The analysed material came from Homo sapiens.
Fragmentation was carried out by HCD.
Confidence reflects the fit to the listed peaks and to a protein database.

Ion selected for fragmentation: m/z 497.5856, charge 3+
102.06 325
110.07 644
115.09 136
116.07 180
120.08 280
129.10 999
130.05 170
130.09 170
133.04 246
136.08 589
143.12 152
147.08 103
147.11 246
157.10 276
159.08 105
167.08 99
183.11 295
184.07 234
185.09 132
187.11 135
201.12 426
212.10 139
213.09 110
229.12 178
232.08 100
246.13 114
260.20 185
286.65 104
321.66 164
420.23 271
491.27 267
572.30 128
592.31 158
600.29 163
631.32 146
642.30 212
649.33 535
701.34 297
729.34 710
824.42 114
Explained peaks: 147.11 [y1 +K], 260.20 [y2 +L], 420.23 [y3 +C[Carbamidomethyl]], 491.27 [y4 +A], 592.31 [y5 +T], 649.33 [y6 +G], 185.09 [b2 +SP], 600.29 [b6], 729.34 [b7 +E], 129.10 [y1-H2O], 130.09 [y1-NH3], 631.32 [y6-H2O], 167.08 [b2-H2O], 824.42 [b8-H2O], 157.10 [a2], 572.30 [a6], 701.34 [a7], 642.30 [int(PMRGAE)], 102.06 [E immonium], 133.04 [C(cam) immonium]
Likeliest peptide: SPMRGAELGTAC[Carbamidomethyl]LK, almost certain, 99%
Protein: Transcobalamin-2 (TCN2, P20062); Species: Homo sapiens; Measured neutral mass: 1489.735 Da